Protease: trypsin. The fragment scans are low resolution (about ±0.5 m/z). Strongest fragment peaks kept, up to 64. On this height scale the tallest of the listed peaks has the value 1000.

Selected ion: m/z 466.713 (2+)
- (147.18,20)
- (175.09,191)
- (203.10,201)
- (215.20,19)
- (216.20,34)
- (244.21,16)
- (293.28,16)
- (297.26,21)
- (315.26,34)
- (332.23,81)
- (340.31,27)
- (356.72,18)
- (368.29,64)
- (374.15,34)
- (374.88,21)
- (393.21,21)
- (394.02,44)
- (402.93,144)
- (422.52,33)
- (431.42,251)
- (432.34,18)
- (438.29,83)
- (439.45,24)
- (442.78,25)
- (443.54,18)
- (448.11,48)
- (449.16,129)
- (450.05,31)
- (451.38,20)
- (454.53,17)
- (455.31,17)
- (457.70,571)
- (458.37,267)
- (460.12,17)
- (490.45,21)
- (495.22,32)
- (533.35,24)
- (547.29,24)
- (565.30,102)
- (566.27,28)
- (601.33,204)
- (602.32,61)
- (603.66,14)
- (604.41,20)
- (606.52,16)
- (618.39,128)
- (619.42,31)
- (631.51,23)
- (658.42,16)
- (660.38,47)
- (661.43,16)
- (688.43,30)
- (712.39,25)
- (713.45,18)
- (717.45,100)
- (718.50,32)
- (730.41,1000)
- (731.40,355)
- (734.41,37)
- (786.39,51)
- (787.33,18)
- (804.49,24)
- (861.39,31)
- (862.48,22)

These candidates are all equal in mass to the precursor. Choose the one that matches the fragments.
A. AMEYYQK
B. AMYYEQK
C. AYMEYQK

A, sequence AMEYYQK. Matching the b and y ions to the spectrum gives 11 for A, 7 for B and 7 for C.

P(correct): 0.99
Marked peaks:
  147.18 y1 +K
  438.29 y3 +YQ
  601.33 y4 +Y
  730.41 y5 +E
  861.39 y6 +M
  431.42 y6(2+)
  203.10 b2 +AM
  332.23 b3 +E
  495.22 b4 +Y
  786.39 b6 +YQ
  712.39 y5-H2O
  175.09 a2
  457.70 precursor-H2O(2+)
  439.45 y3 13C
  602.32 y4 13C
  731.40 y5 13C
  787.33 b6 13C
  862.48 y6 13C